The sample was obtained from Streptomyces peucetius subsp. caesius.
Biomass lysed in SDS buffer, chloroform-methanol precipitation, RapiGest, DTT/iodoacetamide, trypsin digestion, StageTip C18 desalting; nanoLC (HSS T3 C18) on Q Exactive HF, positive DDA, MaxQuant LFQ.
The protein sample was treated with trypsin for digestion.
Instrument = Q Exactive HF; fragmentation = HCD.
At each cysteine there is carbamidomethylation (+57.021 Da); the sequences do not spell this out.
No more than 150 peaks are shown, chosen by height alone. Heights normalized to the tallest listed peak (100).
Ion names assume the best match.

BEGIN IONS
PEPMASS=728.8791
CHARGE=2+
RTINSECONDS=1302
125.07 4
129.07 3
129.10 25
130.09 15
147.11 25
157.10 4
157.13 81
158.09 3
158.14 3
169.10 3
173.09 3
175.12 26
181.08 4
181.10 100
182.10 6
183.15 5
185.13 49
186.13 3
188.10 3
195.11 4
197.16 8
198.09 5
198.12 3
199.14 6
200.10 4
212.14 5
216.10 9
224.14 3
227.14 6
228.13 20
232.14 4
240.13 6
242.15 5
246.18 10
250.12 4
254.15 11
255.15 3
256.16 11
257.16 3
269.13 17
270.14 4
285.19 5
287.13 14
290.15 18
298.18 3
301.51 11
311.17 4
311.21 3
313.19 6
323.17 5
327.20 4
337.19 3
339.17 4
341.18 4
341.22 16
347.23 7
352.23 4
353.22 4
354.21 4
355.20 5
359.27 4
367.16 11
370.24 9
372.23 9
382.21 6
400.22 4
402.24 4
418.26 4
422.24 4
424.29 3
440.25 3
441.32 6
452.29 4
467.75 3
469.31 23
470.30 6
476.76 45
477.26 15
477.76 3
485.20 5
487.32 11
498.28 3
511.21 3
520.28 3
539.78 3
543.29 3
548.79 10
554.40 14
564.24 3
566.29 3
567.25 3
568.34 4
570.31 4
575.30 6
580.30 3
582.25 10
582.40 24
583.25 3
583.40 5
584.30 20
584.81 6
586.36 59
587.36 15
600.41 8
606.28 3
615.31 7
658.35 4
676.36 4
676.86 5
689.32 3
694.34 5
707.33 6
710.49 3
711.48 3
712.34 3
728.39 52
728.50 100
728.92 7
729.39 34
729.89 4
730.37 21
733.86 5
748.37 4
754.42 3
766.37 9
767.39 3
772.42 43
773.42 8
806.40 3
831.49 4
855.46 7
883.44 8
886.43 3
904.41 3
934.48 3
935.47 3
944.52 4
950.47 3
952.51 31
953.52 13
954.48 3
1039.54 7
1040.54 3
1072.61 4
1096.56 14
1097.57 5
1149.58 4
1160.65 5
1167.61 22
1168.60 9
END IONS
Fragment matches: no assignments
First choice: unassigned
Observed mass: 1455.744 Da